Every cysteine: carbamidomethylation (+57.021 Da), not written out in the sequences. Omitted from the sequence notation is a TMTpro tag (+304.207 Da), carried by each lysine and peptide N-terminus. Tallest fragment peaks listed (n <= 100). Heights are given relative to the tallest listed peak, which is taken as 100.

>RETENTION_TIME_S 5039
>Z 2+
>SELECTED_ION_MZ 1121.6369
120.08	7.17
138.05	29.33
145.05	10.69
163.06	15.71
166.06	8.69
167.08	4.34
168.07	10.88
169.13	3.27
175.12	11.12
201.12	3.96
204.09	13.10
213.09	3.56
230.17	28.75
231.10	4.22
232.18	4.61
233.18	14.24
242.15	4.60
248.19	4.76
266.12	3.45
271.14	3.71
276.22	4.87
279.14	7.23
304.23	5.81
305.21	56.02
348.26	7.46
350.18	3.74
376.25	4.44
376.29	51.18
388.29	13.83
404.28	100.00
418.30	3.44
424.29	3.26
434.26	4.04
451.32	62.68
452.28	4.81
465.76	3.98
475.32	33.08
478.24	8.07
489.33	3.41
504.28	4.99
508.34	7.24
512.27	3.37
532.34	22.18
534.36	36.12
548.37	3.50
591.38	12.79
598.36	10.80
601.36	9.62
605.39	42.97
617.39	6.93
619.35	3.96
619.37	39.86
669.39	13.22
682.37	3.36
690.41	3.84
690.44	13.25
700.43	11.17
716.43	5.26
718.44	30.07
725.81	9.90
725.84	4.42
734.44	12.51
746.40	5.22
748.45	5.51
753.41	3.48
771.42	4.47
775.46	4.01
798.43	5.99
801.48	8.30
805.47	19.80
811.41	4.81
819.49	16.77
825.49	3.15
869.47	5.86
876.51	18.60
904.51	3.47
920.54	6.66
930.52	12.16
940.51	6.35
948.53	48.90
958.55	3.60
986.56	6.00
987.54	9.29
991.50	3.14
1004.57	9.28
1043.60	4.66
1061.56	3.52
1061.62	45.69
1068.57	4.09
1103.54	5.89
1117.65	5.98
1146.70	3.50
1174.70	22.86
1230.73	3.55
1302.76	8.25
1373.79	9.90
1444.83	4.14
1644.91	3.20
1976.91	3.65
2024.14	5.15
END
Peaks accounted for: {"451.32": "y1 +K", "598.36": "y2 +M(ox)", "669.39": "y3 +A", "798.43": "y4 +E", "869.47": "y5 +A", "940.51": "y6 +A", "1068.57": "y7 +Q", "404.28": "b1 +V", "475.32": "b2 +A", "532.34": "b3 +G", "619.37": "b4 +S", "718.44": "b5 +V", "819.49": "b6 +T", "948.53": "b7 +E", "1061.62": "b8 +L", "1174.70": "b9 +I", "1302.76": "b10 +Q", "1373.79": "b11 +A", "1444.83": "b12 +A", "1644.91": "b14 +EA", "534.36": "y2-CH4SO", "605.39": "y3-CH4SO", "734.44": "y4-CH4SO", "805.47": "y5-CH4SO", "876.51": "y6-CH4SO", "1004.57": "y7-CH4SO", "1117.65": "y8-CH4SO", "601.36": "b4-H2O", "700.43": "b5-H2O", "801.48": "b6-H2O", "930.52": "b7-H2O", "1043.60": "b8-H2O", "376.29": "a1", "591.38": "a4", "690.44": "a5", "920.54": "a7", "1146.70": "a9", "201.12": "int(VT)", "213.09": "int(TE-H2O)", "231.10": "int(TE)", "242.15": "int(IQ)", "271.14": "int(QAA)", "305.21": "intact tag"}
Peptide: VAGSVTELIQAAEAM(ox)K
Assignment confidence: confident
Modified residues: oxidation on M15
Calculated mass: 2241.2536 Da
Mass error: +2.5 ppm
Share of listed intensity explained: 69%
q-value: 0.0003
Observed mass: 2241.259 Da
Order not fixed by the main ion series: none

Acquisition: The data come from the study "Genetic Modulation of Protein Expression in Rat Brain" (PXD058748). Sample species: Rattus norvegicus. Conditions of this sample: material: whole brain. Protein digestion was performed with trypsin. How were the spectra acquired? On Orbitrap Fusion, using HCD.